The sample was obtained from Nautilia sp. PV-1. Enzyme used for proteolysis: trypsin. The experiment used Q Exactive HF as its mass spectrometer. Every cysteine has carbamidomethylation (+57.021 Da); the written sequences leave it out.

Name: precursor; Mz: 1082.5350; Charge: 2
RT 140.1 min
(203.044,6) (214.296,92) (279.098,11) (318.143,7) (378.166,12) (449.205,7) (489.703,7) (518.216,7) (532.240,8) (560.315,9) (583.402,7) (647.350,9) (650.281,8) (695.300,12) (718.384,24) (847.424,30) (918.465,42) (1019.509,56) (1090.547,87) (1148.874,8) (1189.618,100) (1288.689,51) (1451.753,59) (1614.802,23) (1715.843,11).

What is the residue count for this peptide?
The peptide has 20 residues.

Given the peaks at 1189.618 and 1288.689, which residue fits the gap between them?
The spacing of 99.071 matches valine (V), whose residue mass is 99.068.

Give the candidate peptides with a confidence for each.
YDVATYYVVATAEASSNLAR, very strong, 99%

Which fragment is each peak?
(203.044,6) [?] (214.296,92) [?] (279.098,11) [b2] (318.143,7) [?] (378.166,12) [b3] (449.205,7) [b4] (489.703,7) [?] (518.216,7) [?] (532.240,8) [b5-H2O] (560.315,9) [y5] (583.402,7) [?] (647.350,9) [y6] (650.281,8) [?] (695.300,12) [b6-H2O] (718.384,24) [y7] (847.424,30) [y8] (918.465,42) [y9] (1019.509,56) [y10] (1090.547,87) [y11] (1148.874,8) [?] (1189.618,100) [y12] (1288.689,51) [y13] (1451.753,59) [y14] (1614.802,23) [y15] (1715.843,11) [y16].

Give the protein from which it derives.
Glutamyl-tRNA(Gln) amidotransferase subunit A (gatA, B9L901, Nautilia profundicola), residues 277 to 296.

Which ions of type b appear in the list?
b2, b3 and b4.

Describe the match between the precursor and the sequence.
The computed m/z is 1082.5315; the error is therefore +3.2 ppm.

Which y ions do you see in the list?
y5, y6, y7, y8, y9, y10, y11, y12, y13, y14, y15 and y16.